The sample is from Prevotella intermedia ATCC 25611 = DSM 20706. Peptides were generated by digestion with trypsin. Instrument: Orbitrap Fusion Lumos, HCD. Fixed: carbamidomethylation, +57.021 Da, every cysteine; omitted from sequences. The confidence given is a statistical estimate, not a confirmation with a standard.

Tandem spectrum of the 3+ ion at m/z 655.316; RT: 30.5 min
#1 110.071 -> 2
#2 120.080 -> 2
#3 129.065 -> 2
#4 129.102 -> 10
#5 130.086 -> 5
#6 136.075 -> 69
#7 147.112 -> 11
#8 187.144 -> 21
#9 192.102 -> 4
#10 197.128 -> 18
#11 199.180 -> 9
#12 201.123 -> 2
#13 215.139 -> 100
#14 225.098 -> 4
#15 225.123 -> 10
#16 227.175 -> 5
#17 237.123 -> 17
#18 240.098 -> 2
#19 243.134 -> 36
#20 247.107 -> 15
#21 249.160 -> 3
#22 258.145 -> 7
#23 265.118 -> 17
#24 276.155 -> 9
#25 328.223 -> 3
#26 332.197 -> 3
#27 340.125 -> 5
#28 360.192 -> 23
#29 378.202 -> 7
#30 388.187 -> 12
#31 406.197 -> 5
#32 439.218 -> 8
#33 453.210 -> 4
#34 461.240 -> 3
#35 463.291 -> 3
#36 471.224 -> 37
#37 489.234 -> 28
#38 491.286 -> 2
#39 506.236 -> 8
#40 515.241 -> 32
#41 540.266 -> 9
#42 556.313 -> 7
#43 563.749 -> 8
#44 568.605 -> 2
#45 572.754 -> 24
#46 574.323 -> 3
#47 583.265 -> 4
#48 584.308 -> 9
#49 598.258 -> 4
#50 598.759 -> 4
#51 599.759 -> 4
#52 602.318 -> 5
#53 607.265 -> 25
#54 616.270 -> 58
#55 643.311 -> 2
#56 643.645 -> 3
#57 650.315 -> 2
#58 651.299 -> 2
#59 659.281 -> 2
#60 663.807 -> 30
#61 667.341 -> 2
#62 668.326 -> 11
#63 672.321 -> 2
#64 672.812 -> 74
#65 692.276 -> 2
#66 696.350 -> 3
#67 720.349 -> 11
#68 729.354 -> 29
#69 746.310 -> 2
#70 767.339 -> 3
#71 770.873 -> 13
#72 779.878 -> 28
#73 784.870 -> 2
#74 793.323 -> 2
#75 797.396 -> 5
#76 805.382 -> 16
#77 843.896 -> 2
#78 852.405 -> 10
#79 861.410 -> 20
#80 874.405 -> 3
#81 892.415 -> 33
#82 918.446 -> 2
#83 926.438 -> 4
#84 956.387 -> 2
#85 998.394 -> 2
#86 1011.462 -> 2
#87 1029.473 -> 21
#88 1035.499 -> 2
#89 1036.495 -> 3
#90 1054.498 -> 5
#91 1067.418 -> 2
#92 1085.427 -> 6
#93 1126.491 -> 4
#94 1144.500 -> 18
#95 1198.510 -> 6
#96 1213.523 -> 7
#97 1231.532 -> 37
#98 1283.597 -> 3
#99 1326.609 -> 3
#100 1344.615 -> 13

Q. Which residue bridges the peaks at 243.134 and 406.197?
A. The gap amounts to 163.063; the matching residue is tyrosine (Y) at residue mass 163.063.

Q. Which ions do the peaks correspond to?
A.
147.112 y(1)
276.155 y(2)
439.218 y(3)
540.266 y(4)
668.326 y(5)
805.382 y(6)
892.415 y(7)
1029.473 y(8)
515.241 y(8)++
1144.500 y(9)
572.754 y(9)++
1231.532 y(10)
616.270 y(10)++
1344.615 y(11)
672.812 y(11)++
729.354 y(12)++
779.878 y(13)++
861.410 y(14)++
243.134 b(2)
406.197 b(3)
129.102 y(1)-H2O
130.086 y(1)-NH3
258.145 y(2)-H2O
650.315 y(5)-H2O
651.299 y(5)-NH3
874.405 y(7)-H2O
1011.462 y(8)-H2O
506.236 y(8)-H2O++
1126.491 y(9)-H2O
563.749 y(9)-H2O++
1213.523 y(10)-H2O
607.265 y(10)-H2O++
1326.609 y(11)-H2O
663.807 y(11)-H2O++
720.349 y(12)-H2O++
770.873 y(13)-H2O++
852.405 y(14)-H2O++
225.123 b(2)-H2O
388.187 b(3)-H2O
489.234 b(4)-H2O
602.318 b(5)-H2O
918.446 b(8)-NH3
215.139 a(2)
378.202 a(3)
199.180 internal II-CO
201.123 internal IS
225.098 internal HS
227.175 internal II
237.123 internal YT-CO
247.107 internal YT-H2O
265.118 internal YT
328.223 internal TII
340.125 internal SN(deam)H
453.210 internal ISN(deam)H
491.286 internal LYTI
110.071 Imm-H
136.075 Imm-Y

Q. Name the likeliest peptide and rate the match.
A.
#1 ELYTIISN(deam)HSHQTYEK	99%

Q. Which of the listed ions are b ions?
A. b2 and b3.